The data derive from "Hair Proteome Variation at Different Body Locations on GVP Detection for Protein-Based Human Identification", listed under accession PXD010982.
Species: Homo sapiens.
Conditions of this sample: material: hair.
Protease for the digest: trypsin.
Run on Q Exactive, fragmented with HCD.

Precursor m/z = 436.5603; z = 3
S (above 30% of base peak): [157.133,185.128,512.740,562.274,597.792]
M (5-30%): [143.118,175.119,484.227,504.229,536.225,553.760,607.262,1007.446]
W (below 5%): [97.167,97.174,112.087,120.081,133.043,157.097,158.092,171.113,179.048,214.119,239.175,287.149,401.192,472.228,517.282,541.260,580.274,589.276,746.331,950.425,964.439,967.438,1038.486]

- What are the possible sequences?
  IAVGGFRAGSC[Carbamidomethyl]GR, confident

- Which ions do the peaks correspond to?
  m/z 112.087: immonium R-NH3
m/z 120.081: immonium F
m/z 133.043: immonium C(cam)
m/z 143.118: internal AV-CO
m/z 157.097: internal VG
m/z 157.133: a2
m/z 158.092: y1-NH3
m/z 171.113: internal AV
m/z 175.119: y1
m/z 185.128: b2
m/z 214.119: internal VGG
m/z 484.227: y9²⁺
m/z 504.229: y10-NH3²⁺
m/z 512.740: y10²⁺
m/z 536.225: y5
m/z 553.760: y11-NH3²⁺
m/z 562.274: y11²⁺
m/z 589.276: y12-NH3²⁺
m/z 597.792: y12²⁺
m/z 607.262: y6
m/z 746.331: y7-NH3
m/z 950.425: y9-NH3
m/z 1007.446: y10-NH3

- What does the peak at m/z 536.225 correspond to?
  The peak at m/z 536.225 is the ion y5, which here means the last 5 residues (GSCGR), charge 1+.

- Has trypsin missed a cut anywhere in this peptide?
  Missed after R7; count 1.

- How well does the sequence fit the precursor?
  Expected m/z 436.5594; deviation +2.0 ppm.